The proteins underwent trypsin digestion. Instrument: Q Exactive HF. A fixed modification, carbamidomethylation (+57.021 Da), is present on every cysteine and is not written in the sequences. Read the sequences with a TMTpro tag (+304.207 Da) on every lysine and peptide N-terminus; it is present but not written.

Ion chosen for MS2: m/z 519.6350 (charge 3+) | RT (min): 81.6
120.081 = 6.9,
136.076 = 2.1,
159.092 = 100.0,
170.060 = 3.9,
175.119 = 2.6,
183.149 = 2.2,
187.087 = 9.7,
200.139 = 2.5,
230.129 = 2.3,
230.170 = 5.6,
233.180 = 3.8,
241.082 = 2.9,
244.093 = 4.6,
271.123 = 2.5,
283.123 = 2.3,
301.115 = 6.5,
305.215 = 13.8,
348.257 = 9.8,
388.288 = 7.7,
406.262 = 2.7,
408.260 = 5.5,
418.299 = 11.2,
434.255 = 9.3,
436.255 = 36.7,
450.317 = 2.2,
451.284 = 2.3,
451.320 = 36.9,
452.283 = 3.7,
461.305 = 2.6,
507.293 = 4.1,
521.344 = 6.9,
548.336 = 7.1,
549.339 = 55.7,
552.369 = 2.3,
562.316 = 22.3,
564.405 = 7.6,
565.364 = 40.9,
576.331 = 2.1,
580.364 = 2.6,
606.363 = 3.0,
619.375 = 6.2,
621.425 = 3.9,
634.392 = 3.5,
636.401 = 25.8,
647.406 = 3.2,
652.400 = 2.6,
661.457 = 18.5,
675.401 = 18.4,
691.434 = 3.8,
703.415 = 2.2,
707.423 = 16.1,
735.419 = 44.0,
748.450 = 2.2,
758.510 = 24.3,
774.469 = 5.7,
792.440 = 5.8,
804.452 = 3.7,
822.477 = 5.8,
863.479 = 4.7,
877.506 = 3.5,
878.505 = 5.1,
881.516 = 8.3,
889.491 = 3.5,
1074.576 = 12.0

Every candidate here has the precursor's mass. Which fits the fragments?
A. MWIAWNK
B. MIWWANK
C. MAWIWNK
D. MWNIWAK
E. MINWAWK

MIWWANK (B). Matched ions (b and y): 5 for A, 7 for B, 4 for C, 2 for D and 3 for E.

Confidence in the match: very high, 99%
Ions assigned: Imm-W 159.09; tag ion 305.22; a_1 408.26; b_1 436.26; y_1 451.32; a_2 521.34; y_2-NH3 548.34; b_2 549.34; y_2 565.36; y_3-NH3 619.38; y_3 636.40; a_3 707.42; b_3 735.42; y_4 822.48